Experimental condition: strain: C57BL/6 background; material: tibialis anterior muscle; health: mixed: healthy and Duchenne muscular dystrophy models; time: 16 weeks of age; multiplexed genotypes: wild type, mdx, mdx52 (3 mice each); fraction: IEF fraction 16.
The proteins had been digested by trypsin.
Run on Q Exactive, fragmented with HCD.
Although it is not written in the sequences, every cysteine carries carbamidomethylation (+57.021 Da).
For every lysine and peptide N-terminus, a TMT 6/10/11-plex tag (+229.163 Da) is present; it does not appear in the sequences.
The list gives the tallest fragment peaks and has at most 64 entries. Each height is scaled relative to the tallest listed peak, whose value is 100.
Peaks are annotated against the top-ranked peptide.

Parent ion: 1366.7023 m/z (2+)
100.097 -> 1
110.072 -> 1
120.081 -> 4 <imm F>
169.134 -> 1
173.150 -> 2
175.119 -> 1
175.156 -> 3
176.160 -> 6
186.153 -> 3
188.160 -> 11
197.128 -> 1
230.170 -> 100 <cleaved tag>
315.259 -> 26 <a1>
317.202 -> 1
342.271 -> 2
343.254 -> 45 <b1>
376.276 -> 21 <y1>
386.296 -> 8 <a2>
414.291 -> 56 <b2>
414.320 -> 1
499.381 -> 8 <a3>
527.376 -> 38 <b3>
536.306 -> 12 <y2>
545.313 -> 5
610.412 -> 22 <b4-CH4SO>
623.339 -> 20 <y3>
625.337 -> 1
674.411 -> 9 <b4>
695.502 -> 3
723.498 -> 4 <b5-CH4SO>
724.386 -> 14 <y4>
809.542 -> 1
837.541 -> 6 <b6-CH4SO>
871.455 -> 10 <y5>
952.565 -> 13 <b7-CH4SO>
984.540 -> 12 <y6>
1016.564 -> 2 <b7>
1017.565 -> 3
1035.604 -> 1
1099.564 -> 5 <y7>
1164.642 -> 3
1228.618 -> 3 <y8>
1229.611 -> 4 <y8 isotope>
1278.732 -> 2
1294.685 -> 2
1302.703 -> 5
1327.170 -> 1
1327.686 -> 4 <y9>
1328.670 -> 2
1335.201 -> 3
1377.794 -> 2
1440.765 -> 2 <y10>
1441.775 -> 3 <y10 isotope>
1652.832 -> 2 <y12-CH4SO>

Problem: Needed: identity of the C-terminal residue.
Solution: That is lysine (K).

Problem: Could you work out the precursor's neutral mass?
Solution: Mass (neutral) 2731.390 Da, computed as (m/z − 1.00728) × 2.

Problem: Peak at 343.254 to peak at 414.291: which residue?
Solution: They sit 71.037 apart, and that matches alanine (A) (residue mass 71.037).

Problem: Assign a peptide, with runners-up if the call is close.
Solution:
#1 LALM[+15.9949]LNDM[+15.9949]ELVEDIFTSCK: 99%